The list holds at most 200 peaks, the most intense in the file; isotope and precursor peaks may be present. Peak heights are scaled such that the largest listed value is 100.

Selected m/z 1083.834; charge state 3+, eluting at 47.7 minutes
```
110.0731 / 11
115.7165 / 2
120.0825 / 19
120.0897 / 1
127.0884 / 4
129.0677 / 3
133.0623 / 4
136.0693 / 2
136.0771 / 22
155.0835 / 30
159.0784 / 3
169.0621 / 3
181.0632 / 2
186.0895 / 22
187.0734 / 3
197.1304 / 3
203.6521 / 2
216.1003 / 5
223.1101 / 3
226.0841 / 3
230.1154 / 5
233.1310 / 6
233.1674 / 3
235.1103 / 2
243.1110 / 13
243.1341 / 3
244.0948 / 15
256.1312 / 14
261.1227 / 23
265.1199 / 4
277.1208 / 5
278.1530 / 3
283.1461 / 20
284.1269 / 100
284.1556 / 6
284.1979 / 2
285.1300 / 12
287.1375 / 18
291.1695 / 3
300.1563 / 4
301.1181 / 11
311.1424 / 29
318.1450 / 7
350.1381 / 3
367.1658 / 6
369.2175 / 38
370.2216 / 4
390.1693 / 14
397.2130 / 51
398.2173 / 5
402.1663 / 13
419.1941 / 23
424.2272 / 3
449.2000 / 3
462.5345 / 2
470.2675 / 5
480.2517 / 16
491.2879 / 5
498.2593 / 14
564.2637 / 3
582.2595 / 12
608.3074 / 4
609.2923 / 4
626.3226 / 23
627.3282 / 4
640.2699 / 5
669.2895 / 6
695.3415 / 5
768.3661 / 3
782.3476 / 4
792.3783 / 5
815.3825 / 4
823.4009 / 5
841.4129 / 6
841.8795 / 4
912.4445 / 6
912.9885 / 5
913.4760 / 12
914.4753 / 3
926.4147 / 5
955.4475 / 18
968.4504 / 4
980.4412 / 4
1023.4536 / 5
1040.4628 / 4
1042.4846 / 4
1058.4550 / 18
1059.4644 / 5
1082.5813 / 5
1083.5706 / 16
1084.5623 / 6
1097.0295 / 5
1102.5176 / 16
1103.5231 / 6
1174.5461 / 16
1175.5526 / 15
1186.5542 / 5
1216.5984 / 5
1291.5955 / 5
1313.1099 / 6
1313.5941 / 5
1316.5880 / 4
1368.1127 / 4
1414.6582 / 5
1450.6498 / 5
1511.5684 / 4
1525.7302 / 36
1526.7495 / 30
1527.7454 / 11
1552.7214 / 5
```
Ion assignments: {"284.1269": "b3", "397.2130": "b4", "369.2175": "a4", "155.0835": "b2", "261.1227": "y2", "419.1941": "y4", "626.3226": "b6", "136.0771": "imm. Y", "186.0895": "int. GQ", "120.0825": "imm. F", "287.1375": "int. SQA", "1058.4550": "y9", "480.2517": "b5-H2O", "1174.5461": "b11", "1175.5526": "b11 iso1", "244.0948": "y2-NH3", "256.1312": "a3", "498.2593": "b5", "390.1693": "int. PYE", "243.1110": "y2-H2O", "402.1663": "y4-NH3", "285.1300": "b3 iso1", "582.2595": "y5", "110.0731": "imm. H", "301.1181": "y3-NH3", "318.1450": "y3", "841.4129": "b8", "669.2895": "y6", "912.4445": "b9", "1059.4644": "y9 iso1", "398.2173": "b4 iso1", "470.2675": "a5", "230.1154": "int. TQ", "1414.6582": "y12", "695.3415": "b7-H2O", "640.2699": "int. PYESY", "1186.5542": "y10", "823.4009": "b8-H2O", "1450.6498": "b13", "216.1003": "int. QS", "277.1208": "int. FE", "627.3282": "b6 iso1", "1368.1127": "y23-NH3(2+)", "133.0623": "y1", "609.2923": "b6-NH3", "265.1199": "int. YT", "1042.4846": "b10-NH3", "300.1563": "int. GEI", "370.2216": "a4 iso1", "608.3074": "b6-H2O", "127.0884": "a2", "169.0621": "int. GE-H2O", "159.0784": "int. TG", "187.0734": "int. GE"}
Putative IDs:
  PGEITQSQAFDFEFTHVEKPYESYTGQN | 99%
PTMs: none
Chemical formula: C146H205N35O50
Calculated mass: 3248.4575 Da
Share of listed intensity explained: 65%
Protein: Vacuolar protein sorting-associated protein 26B (VPS26B, Q4G0F5)
Precursor neutral mass: 3248.480 Da

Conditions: In terms of species, the sample is from Homo sapiens. Precursor fragmentation: HCD.